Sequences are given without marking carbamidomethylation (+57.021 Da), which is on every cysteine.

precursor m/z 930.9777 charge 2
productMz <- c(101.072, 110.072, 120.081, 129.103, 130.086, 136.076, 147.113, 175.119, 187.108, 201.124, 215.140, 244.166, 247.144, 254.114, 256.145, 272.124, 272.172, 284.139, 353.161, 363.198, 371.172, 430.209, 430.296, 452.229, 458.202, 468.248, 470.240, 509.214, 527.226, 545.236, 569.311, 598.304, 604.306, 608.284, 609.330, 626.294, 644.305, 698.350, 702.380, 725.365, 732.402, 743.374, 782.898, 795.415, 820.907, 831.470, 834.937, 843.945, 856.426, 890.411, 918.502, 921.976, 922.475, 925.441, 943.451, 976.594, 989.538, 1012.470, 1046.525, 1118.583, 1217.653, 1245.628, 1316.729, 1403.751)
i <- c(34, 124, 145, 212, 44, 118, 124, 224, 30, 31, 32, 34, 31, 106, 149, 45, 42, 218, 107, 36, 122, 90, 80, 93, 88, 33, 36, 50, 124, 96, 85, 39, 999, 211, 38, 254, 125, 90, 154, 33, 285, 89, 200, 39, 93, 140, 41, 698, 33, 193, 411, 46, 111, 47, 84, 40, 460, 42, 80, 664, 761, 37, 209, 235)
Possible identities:
- SSPWSVVEASVKPGSSTR (0.99)
PTMs: none
Molecular formula: C80H129N23O28
Theoretical neutral mass: 1859.9377 Da
Mass error: +1.7 ppm
Intensity explained: 77%
Cleavages seen: 13 of 17
Species: Homo sapiens
Residues whose order the peaks leave open: P13-S15, S16-T17
Peaks accounted for: 175.119 y1, 187.108 internal SV, 254.114 b3-18, 256.145 internal PW-28, 272.124 b3, 284.139 internal PW, 353.161 internal SPW-18, 363.198 y3, 371.172 internal SPW, 430.209 a4, 458.202 b4, 470.240 internal PWSV, 527.226 b5-18, 545.236 b5, 569.311 internal PWSVV, 604.306 y6, 609.330 y12^2+, 626.294 b6-18, 644.305 b6, 698.350 internal PWSVVE, 702.380 y14^2+, 725.365 b7-18, 732.402 y7, 743.374 b7, 795.415 y15^2+, 831.470 y8, 834.937 y16-18^2+, 843.945 y16^2+, 918.502 y9, 921.976 precursor-18^2+, 925.441 b9-18, 943.451 b9, 989.538 y10, 1012.470 b10-18, 1118.583 y11, 1217.653 y12, 1316.729 y13, 1403.751 y14

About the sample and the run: organism=Homo sapiens. Peptides were generated by digestion with trypsin. Fragment ions were generated by HCD.